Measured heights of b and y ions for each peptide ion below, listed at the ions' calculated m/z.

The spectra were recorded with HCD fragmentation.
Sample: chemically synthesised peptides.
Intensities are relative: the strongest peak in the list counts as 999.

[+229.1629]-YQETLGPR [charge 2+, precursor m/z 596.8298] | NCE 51
175.1190 / 569 "y1",
272.1717 / 230 "y2",
329.1932 / 270 "y3",
393.2336 / 959 "b1",
442.2773 / 180 "y4",
521.2921 / 989 "b2",
543.3250 / 240 "y5",
650.3347 / 999 "b3",
672.3675 / 50 "y6",
751.3824 / 350 "b4",
800.4261 / 70 "y7",
864.4664 / 30 "b5",
921.4879 / 20 "b6",
1018.5406 / 40 "b7"

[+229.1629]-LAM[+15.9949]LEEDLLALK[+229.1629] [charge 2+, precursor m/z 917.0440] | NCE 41
343.2543 / 909 "b1",
376.2757 / 999 "y1",
414.2914 / 849 "b2",
489.3598 / 649 "y2",
560.3969 / 699 "y3",
561.3268 / 170 "b3",
673.4810 / 310 "y4",
674.4108 / 50 "b4",
786.5651 / 400 "y5",
803.4534 / 60 "b5",
901.5920 / 130 "y6",
932.4960 / 20 "b6",
1030.6345 / 120 "y7",
1047.5229 / 180 "b7",
1159.6771 / 100 "y8",
1160.6071 / 90 "b8",
1272.7612 / 70 "y9",
1273.6912 / 60 "b9",
1344.7283 / 20 "b10"

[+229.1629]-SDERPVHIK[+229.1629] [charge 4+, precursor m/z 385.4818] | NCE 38
245.1835 / 10 "y2++",
313.7130 / 80 "y3++",
317.2022 / 100 "b1",
359.1901 / 200 "b4++",
369.8994 / 40 "y7+++",
376.2757 / 999 "y1",
407.7165 / 90 "b5++",
411.7736 / 10 "y5++",
432.2292 / 719 "b2",
457.2507 / 190 "b6++",
489.3598 / 450 "y2",
525.7802 / 100 "b7++",
561.2718 / 60 "b3",
626.4187 / 20 "y3",
717.3729 / 10 "b4",
814.4257 / 10 "b5",
913.4941 / 20 "b6"

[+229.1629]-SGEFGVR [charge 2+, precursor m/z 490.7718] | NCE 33
175.1190 / 999 "y1",
274.1874 / 30 "y2",
317.2022 / 110 "b1",
331.2088 / 40 "y3",
374.2237 / 50 "b2",
478.2773 / 719 "y4",
503.2663 / 899 "b3",
607.3198 / 20 "y5",
650.3347 / 190 "b4",
664.3413 / 130 "y6",
707.3562 / 989 "b5",
806.4246 / 400 "b6"

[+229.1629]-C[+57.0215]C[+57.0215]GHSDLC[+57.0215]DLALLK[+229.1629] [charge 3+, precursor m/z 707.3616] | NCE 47
372.6596 / 380 "b4++",
376.2757 / 649 "y1",
390.2009 / 180 "b1",
416.1756 / 220 "b5++",
473.6891 / 999 "b6++",
489.3598 / 380 "y2",
530.2311 / 70 "b7++",
550.2315 / 260 "b2",
602.4438 / 180 "y3",
607.2530 / 609 "b3",
667.7599 / 80 "b9++",
673.4810 / 120 "y4",
744.3119 / 110 "b4",
786.5651 / 20 "y5",
831.3439 / 20 "b5",
946.3708 / 90 "b6"

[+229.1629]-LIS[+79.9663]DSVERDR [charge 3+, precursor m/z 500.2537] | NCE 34
175.1190 / 340 "y1",
223.6271 / 110 "y3++",
288.1484 / 10 "y4++",
290.1459 / 40 "y2",
337.6826 / 40 "y5++",
343.2543 / 100 "b1",
381.1987 / 999 "y6++",
438.7121 / 30 "y7++",
456.3383 / 50 "b2",
575.2896 / 10 "y4",
605.3076 / 30 "b8++",
623.3367 / 200 "b3"

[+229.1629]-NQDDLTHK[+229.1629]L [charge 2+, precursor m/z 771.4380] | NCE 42
344.2131 / 440 "b1",
472.2717 / 120 "b2",
489.3598 / 529 "y2",
587.2986 / 579 "b3",
626.4187 / 400 "y3",
702.3256 / 999 "b4",
727.4664 / 260 "y4",
815.4097 / 280 "b5",
840.5505 / 160 "y5",
916.4573 / 390 "b6",
955.5774 / 110 "y6",
1053.5162 / 170 "b7"

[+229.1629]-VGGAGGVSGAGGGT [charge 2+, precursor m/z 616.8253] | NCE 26
120.0655 / 82 "y1",
177.0870 / 155 "y2",
234.1084 / 31 "y3",
291.1299 / 268 "y4",
329.2386 / 82 "b1",
362.1670 / 93 "y5",
386.2601 / 31 "b2",
419.1885 / 175 "y6",
443.2816 / 31 "b3",
506.2205 / 288 "y7",
514.3187 / 175 "b4",
571.3401 / 113 "b5",
628.3616 / 330 "b6",
662.3104 / 10 "y9",
719.3318 / 21 "y10",
727.4300 / 999 "b7",
790.3690 / 10 "y11",
814.4620 / 453 "b8",
871.4835 / 258 "b9",
942.5206 / 721 "b10",
999.5421 / 340 "b11",
1056.5636 / 216 "b12",
1113.5850 / 21 "b13"

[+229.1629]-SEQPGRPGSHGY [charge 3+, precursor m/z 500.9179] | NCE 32
182.0812 / 140 "y1",
239.1026 / 210 "y2",
309.1375 / 40 "y6++",
317.2022 / 50 "b1",
376.1616 / 70 "y3",
442.7430 / 150 "b6++",
446.2448 / 190 "b2",
519.7802 / 80 "b8++",
563.2961 / 999 "b9++",
574.3034 / 220 "b3",
617.2678 / 80 "y6",
631.8256 / 470 "b10++",
660.3363 / 100 "b11++",
830.3904 / 40 "y8",
927.4431 / 150 "y9"

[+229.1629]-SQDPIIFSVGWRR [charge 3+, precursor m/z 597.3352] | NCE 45
175.1190 / 320 "y1",
287.6641 / 10 "y4++",
317.2022 / 100 "b1",
337.1983 / 10 "y5++",
380.7143 / 10 "y6++",
445.2608 / 200 "b2",
454.2485 / 20 "y7++",
510.7905 / 10 "y8++",
517.2994 / 30 "y3",
560.2878 / 999 "b3",
574.3209 / 30 "y4",
615.8589 / 70 "y10++",
657.3405 / 230 "b4",
673.3893 / 10 "y5",
760.4213 / 30 "y6",
770.4246 / 190 "b5",
883.5087 / 30 "b6",
907.4897 / 40 "y7",
1020.5737 / 20 "y8"

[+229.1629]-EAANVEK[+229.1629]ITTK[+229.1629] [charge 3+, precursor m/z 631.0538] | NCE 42
359.2128 / 899 "b1",
376.2757 / 929 "y1",
430.2499 / 589 "b2",
477.3234 / 559 "y2",
501.2870 / 500 "b3",
524.8602 / 300 "y5++",
578.3711 / 999 "y3",
589.3815 / 190 "y6++",
600.8531 / 729 "b7++",
615.3300 / 859 "b4",
638.9156 / 120 "y7++",
657.3951 / 210 "b8++",
691.4551 / 480 "y4",
695.9371 / 140 "y8++",
707.9189 / 90 "b9++",
714.3984 / 350 "b5",
731.4557 / 140 "y9++",
758.4427 / 110 "b10++",
766.9742 / 290 "y10++",
843.4410 / 370 "b6",
1177.7556 / 60 "y6"